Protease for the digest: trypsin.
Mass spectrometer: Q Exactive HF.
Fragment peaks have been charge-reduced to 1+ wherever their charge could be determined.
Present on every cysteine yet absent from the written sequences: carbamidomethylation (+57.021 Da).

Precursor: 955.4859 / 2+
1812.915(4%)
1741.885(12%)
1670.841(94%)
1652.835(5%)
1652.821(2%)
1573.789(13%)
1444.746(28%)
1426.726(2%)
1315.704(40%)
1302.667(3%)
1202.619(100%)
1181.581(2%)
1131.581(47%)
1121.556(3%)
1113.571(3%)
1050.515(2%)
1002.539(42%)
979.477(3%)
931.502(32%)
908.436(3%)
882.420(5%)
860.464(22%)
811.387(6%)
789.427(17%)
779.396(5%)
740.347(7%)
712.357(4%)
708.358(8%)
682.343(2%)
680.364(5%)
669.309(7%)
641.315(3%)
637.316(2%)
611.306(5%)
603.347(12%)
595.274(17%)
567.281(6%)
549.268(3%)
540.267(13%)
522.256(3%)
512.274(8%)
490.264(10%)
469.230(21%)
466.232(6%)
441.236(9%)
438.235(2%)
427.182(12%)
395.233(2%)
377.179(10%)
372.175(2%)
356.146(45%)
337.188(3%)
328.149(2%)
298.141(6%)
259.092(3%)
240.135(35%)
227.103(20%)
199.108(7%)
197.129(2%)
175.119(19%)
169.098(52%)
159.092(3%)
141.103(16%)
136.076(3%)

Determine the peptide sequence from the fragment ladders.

The precursor at m/z 955.4859, charge 2+, has a neutral mass of 1908.957 Da.

y ions in order from the C-terminus, measured from water plus a proton (19.018):
y1 175.119: +156.101 = R
y3 377.179: +202.060 = possibly A + M, or D + S
y4 490.264: +113.085 = L/I
y5 603.347: +113.083 = L/I
y6 789.427: +186.080 = W
y7 860.464: +71.037 = A
y8 931.502: +71.038 = A
y9 1002.539: +71.037 = A
y10 1131.581: +129.042 = E
y11 1202.619: +71.038 = A
y12 1315.704: +113.085 = L/I
y13 1444.746: +129.042 = E
y14 1573.789: +129.043 = E
y15 1670.841: +97.052 = P
y16 1741.885: +71.044 = A
y17 1812.915: +71.030 = A
Going from the last y ion to the whole peptide (MH+): 97.05 = P

b series, reading in from the N-terminus, initial value a proton (1.007):
b2 169.098: +168.091 = possibly A + P
b3 240.135: +71.037 = A
b4 337.188: +97.053 = P
b5 466.232: +129.044 = E
b6 595.274: +129.042 = E
b7 708.358: +113.084 = L/I
b8 779.396: +71.038 = A
b9 908.436: +129.040 = E
b10 979.477: +71.041 = A
b11 1050.515: +71.038 = A
b12 1121.556: +71.041 = A

Partial sequence: PAAPEELAEAAAWLL(202.060 Da)R. Each L may be isoleucine.

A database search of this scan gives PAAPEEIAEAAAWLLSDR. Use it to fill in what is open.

The gap of 202.060 is SD, calculated 202.059.
Peptide mass: 1908.958 Da (calculated).

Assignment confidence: high
Peak annotations: 141.103: a2; 159.092: immonium W; 169.098: b2; 175.119: y1; 199.108: PE-CO internal; 227.103: PE internal; 240.135: b3; 259.092: EE internal; 298.141: APE internal; 337.188: b4; 356.146: PEE internal; 372.175: EEI internal; 377.179: y3; 427.182: APEE internal; 438.235: a5; 466.232: b5; 469.230: PEEI internal; 490.264: y4; 540.267: PEEIA internal; 567.281: a6; 595.274: b6; 603.347: y5; 669.309: PEEIAE internal; 680.364: a7; 708.358: b7; 779.396: b8; 789.427: y6; 860.464: y7; 908.436: b9; 931.502: y8; 979.477: b10; 1002.539: y9; 1050.515: b11; 1113.571: y10-H2O; 1121.556: b12; 1131.581: y10; 1202.619: y11; 1315.704: y12; 1426.726: y13-H2O; 1444.746: y13; 1573.789: y14; 1652.821: y15-H2O; 1670.841: y15; 1741.885: y16; 1812.915: y17